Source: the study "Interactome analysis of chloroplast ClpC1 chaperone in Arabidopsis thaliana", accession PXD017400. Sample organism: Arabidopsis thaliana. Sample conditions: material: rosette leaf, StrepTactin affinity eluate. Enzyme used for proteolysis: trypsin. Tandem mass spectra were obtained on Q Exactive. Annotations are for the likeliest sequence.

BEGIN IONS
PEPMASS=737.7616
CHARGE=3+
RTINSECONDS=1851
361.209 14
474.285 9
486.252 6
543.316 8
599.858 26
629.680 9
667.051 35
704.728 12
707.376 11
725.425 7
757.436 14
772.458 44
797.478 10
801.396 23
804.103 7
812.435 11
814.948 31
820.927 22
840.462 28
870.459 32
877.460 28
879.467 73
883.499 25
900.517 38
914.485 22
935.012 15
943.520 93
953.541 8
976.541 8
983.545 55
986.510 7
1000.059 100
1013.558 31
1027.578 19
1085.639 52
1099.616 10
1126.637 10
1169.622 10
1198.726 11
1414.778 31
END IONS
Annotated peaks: 361.21 y3, 474.29 y4, 772.46 y7, 900.52 y8, 1085.64 y10, 543.32 y10++, 1198.73 y11, 599.86 y11++, 1414.78 y13, 757.44 y14++, 814.95 y15++, 879.47 y16++, 943.52 y17++, 1000.06 y18++, 797.48 b7, 1013.56 b9, 1126.64 b10, 983.55 b18++, 883.50 y8-NH3, 870.46 y16-H2O++, 935.01 y17-NH3++
Possible sequences:
1. VILKEDVTDLGKQGQLLDVK - confident
Modified residues: none; Chemical formula: C98H171N25O32; Share of listed intensity explained: 72%; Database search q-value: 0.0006; Precursor neutral mass: 2210.263 Da; Residues whose order the peaks leave open: V1-I2, T8-D9, G11-K12, G14-L16, V19-K20